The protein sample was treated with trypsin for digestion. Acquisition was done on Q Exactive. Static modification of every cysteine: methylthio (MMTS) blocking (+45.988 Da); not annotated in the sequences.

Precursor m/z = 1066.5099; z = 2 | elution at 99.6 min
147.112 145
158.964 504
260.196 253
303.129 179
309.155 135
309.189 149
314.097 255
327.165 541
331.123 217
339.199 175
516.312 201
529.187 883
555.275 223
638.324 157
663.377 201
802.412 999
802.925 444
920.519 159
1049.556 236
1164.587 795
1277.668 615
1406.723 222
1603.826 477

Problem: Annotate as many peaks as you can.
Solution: 147.11: y1; 260.20: y2; 303.13: int(SSQ); 309.16: int(PTQ-H2O); 327.17: int(PTQ); 331.12: int(SQD); 516.31: y5; 529.19: b5; 555.28: int(PTQLD); 663.38: y6; 802.41: y14 2+; 920.52: y8; 1049.56: y9; 1164.59: y10; 1277.67: y11; 1603.83: y14

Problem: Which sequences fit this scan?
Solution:
1. [Gln->pyro-Glu]-QSSQDPTQLDEEKFNAAIK (0.99)

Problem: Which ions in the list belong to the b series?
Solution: b5.